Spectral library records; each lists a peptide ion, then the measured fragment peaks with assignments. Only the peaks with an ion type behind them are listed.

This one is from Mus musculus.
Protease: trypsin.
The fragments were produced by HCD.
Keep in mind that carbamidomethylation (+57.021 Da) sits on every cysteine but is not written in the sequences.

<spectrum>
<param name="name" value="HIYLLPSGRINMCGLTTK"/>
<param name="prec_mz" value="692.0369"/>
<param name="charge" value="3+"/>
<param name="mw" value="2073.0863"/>
<m_z>110.072 129.102 130.086 136.076 147.113 157.097 185.092 187.144 215.139 223.155 230.150 248.161 249.160 251.150 277.155 349.208 390.238 396.203 414.213 499.303 519.315 527.298 640.381 679.344 708.858 709.356 717.863 774.405 774.906 830.949 831.449 912.479 1417.702 1434.721</m_z>
<rel_int>829 265 147 176 204 23 38 290 80 999 49 168 300 444 377 119 62 198 90 21 30 80 43 22 21 35 145 53 59 23 32 96 27 102</rel_int>
<ann>"immonium H" "y1-H2O" "y1-NH3" "immonium Y" "y1" "int PS-CO" "int PS" "int LT-CO" "int LT" "a2" "y2-H2O" "y2" "int IY-CO" "b2" "int IY" "y3" "int IYL" "b3-H2O" "b3" "a4" "y5" "b4" "b5" "y6" "y13-H2O^2" "y13-NH3^2" "y13^2" "y14^2" "y14^2 13C" "y15^2" "y15^2 13C" "y16^2" "y13-NH3" "y13"</ann>
</spectrum>
P(correct): 99%